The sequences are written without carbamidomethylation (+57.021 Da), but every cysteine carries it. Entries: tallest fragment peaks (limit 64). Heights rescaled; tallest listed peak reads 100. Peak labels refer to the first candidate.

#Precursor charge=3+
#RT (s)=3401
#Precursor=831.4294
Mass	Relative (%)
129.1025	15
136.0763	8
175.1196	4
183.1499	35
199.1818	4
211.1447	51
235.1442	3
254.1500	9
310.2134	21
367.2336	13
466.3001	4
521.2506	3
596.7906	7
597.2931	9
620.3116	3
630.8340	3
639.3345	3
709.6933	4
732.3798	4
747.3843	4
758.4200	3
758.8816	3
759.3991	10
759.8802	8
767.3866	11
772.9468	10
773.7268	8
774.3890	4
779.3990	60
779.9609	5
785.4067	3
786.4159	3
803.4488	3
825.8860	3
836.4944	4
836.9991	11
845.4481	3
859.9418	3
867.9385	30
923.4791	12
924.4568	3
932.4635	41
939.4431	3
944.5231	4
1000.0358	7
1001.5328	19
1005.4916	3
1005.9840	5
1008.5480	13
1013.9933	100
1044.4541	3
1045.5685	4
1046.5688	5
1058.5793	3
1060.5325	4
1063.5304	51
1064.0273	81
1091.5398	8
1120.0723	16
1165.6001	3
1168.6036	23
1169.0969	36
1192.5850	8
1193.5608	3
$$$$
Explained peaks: 175.1196 is y1 +R, 521.2506 is y5, 620.3116 is y6 +V, 767.3866 is y7 +F, 923.4791 is y9 +GV, 1060.5325 is y10 +H, 758.8816 is y13^2 +NWR, 867.9385 is y15^2 +AF, 932.4635 is y16^2 +E, 1013.9933 is y17^2 +Y, 1063.5304 is y18^2 +V, 1120.0723 is y19^2 +L, 1168.6036 is y20^2 +P, 779.3990 is y20^3, 254.1500 is b3 +GVP, 367.2336 is b4 +L, 466.3001 is b5 +V, 758.4200 is b7 +YE, 785.4067 is b13^2, 1005.4916 is y17-NH3^2, 129.1025 is a2, 183.1499 is int. PL-CO, 211.1447 is int. PL, 310.2134 is int. VPL, 136.0763 is Imm-Y, 1064.0273 is y18^2 isotope, 1169.0969 is y20^2 isotope
Peptide candidates:
1. GVPLVYEAFNWRHGVFVGSAMR (99%)
Chemical formula: C116H170N32O28S; Error: +3.2 ppm; Species: Homo sapiens; Measured neutral mass: 2491.266 Da; Stretches of unproven order: G1-V2, A8-F9, N10-R12, G14-V15, G18-M21

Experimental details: Organism(s): Homo sapiens. Cleaved with trypsin. Peptides were fragmented with HCD.